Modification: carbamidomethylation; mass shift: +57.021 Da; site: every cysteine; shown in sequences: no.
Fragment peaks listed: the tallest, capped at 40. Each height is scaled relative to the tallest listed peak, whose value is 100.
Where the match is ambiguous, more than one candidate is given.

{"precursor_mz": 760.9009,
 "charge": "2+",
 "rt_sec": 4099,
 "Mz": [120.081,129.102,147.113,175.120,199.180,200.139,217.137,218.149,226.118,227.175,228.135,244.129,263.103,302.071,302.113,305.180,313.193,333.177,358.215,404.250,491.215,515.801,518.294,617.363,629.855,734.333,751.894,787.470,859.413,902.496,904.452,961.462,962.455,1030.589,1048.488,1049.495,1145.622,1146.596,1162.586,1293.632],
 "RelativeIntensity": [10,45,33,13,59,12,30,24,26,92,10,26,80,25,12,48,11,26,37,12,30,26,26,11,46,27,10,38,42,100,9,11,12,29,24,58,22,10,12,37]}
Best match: FDIDKN[+0.9840]GIVNVSAK (0.99)
PTMs: deamidation on N6
Elemental formula: C67H109N17O23
Share of listed intensity explained: 55%
Cleavages seen: 11 of 13
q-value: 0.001
Peak labels: 120.081 imm F | 129.102 y1-H2O | 147.113 y1 | 200.139 y2-H2O | 218.149 y2 | 244.129 DK internal | 263.103 b2 | 305.180 y3 | 404.250 y4 | 491.215 b4 | 515.801 y10(2+) | 518.294 y5 | 617.363 y6 | 629.855 y12(2+) | 734.333 b6 | 751.894 precursor-H2O(2+) | 787.470 y8 | 902.496 y9 | 904.452 b8 | 1030.589 y10 | 1145.622 y11

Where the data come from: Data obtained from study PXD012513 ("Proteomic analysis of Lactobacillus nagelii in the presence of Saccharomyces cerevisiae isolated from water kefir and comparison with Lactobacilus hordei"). The digest was prepared with trypsin. Acquisition details: instrument Q Exactive HF, fragmentation HCD.